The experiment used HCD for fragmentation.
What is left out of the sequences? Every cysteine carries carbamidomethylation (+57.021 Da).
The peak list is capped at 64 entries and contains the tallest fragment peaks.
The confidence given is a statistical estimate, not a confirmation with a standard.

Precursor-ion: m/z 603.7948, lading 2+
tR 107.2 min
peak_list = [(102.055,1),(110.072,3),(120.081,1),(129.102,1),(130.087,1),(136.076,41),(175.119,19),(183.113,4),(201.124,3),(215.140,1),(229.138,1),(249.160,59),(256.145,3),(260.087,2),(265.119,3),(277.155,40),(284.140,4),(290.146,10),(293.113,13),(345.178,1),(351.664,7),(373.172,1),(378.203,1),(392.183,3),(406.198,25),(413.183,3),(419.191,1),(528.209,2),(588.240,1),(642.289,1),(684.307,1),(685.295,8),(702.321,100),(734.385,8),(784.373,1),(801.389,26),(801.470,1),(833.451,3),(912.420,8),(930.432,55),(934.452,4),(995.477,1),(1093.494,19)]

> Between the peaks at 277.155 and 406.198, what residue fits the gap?
Observed difference: 129.043. Matching residue: glutamate (E). Residue mass: 129.043.

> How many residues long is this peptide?
Length: 9 residues.

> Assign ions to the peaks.
102.06	immonium E
136.08	immonium Y
175.12	y_1
249.16	a_2
256.15	int(PW-CO)
265.12	int(YE-CO)
277.16	b_2
284.14	int(PW)
290.15	y_2
293.11	int(YE)
351.66	y_5²⁺
378.20	a_3
392.18	int(YEV)
406.20	b_3
413.18	int(PWE)
419.19	y_3
528.21	int(PWEN(deam))
588.24	y_4-NH3
684.31	y_5-H2O
685.30	y_5-NH3
702.32	y_5
801.39	y_6
912.42	y_7-H2O
930.43	y_7
1093.49	y_8

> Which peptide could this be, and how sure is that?
* IYEVPWEN(deam)R, near certain